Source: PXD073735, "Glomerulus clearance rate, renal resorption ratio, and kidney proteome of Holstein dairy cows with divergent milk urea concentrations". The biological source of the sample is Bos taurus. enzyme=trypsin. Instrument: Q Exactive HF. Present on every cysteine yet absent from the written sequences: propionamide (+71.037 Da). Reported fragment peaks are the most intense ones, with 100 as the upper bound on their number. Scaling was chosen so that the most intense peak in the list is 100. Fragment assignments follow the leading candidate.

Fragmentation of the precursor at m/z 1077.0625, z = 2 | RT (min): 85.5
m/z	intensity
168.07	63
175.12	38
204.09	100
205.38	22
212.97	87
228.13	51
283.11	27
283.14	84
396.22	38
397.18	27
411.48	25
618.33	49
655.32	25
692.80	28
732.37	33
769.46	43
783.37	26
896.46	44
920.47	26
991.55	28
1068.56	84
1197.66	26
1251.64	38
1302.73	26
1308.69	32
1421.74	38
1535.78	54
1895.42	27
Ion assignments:
1068.56,parent-NH3 2+
1535.78,b13
618.33,y6
896.46,b7
1421.74,b12
1251.64,b10
396.22,internal INPA
732.37,y7
1308.69,b11
783.37,b6
655.32,b5
Proposed peptide: FQEHLQLQNLGINPANIGF
Confidence: 90%
Other contenders: nothing close
Formula: C98H149N27O28 | Error: +1.8 ppm | Bond coverage: 7 of 18 | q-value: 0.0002